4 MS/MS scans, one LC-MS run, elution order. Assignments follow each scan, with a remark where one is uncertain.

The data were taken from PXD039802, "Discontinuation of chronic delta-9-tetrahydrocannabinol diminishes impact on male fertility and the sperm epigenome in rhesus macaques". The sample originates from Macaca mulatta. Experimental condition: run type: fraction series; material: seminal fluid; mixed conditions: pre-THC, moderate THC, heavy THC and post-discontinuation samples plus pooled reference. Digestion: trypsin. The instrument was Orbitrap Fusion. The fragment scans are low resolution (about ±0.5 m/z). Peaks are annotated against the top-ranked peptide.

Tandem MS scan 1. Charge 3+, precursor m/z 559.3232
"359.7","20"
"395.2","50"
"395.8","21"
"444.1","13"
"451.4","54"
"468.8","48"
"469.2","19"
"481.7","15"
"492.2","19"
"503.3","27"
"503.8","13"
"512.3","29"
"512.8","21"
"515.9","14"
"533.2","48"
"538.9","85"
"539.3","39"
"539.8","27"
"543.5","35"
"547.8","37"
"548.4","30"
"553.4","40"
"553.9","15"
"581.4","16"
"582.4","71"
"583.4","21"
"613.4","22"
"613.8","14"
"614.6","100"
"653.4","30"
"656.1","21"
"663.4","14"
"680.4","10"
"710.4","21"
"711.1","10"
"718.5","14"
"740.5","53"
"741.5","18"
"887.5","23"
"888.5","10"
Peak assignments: 451.4 -> y1; 582.4 -> y2; 653.4 -> y3; 740.5 -> y4; 887.5 -> y5; 581.4 -> b2; 718.5 -> b3; 359.7 -> b3^2+; 395.2 -> b4^2+; 468.8 -> b5^2+; 512.3 -> b6^2+; 547.8 -> b7^2+; 613.4 -> b8^2+; 503.3 -> b6-18^2+; 538.9 -> b7-18^2+; 583.4 -> y2 M+1; 741.5 -> y4 M+1; 888.5 -> y5 M+1
Potential peptides:
#1 [TMTpro]-LYHAFSAMK[TMTpro]: very strong
Mass error: +3.9 ppm
Cleavages seen: 7 of 8
Neutral mass: 1674.948 Da

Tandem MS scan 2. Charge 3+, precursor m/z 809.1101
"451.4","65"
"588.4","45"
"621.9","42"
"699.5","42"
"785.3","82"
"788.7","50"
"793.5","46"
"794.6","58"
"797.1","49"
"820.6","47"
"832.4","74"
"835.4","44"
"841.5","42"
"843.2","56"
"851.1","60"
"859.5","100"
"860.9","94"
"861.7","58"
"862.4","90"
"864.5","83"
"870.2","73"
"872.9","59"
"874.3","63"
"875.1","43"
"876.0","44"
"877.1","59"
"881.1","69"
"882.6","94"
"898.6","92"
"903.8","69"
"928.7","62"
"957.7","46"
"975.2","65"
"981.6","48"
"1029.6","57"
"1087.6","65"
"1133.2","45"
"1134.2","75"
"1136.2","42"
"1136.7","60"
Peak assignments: 451.4 -> y1; 588.4 -> y2; 928.7 -> y5; 841.5 -> b4; 1029.6 -> b6
Potential peptides:
#1 [TMTpro]-YLLFTSPQENPWGHK[TMTpro]: strong
Mass error: -0.1 ppm
Cleavages seen: 5 of 14
Neutral mass: 2424.308 Da

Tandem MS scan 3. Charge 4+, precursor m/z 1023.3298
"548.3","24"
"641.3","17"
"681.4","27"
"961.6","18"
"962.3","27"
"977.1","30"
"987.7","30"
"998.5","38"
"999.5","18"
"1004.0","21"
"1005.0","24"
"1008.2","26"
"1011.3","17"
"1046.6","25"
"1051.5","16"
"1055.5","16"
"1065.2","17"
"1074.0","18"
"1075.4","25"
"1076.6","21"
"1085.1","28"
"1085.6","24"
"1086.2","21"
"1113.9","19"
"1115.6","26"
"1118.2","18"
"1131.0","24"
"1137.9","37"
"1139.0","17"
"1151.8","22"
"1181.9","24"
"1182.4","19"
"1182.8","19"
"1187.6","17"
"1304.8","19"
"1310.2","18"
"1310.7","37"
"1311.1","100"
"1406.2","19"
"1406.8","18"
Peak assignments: 548.3 -> y2; 681.4 -> b3; 1085.1 -> b13^2+; 1181.9 -> b23^3+
Potential peptides:
#1 [TMTpro]-FNDPVVQSDMK[TMTpro]LWPFQVINEGGK[TMTpro]PK[TMTpro]: weak
Neutral mass: 4089.290 Da

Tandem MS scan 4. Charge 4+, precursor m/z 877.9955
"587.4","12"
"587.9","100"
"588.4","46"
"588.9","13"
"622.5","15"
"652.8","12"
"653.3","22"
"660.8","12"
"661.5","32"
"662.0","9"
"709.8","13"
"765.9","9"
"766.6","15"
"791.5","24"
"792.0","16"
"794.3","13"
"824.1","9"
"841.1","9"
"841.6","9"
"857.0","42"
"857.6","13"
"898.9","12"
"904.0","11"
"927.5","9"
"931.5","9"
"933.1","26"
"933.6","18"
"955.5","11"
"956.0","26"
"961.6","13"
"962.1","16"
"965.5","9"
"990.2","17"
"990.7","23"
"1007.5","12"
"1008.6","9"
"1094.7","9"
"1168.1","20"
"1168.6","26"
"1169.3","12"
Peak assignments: 587.9 -> y5^2+; 661.5 -> y6^2+; 841.1 -> y9^2+; 962.1 -> y12^2+; 990.2 -> y13^2+; 653.3 -> b3; 1007.5 -> b6; 794.3 -> b12^2+; 1168.1 -> b19^2+ or y16^2+; 1008.6 -> b6 M+1
Potential peptides:
#1 [TMTpro]-STC[Carbamidomethyl]PPC[Carbamidomethyl]PAELLGGPSVFLFPPK[TMTpro]PK[TMTpro]: strong
Mass error: +2.4 ppm
Cleavages seen: 7 of 23
Neutral mass: 3507.953 Da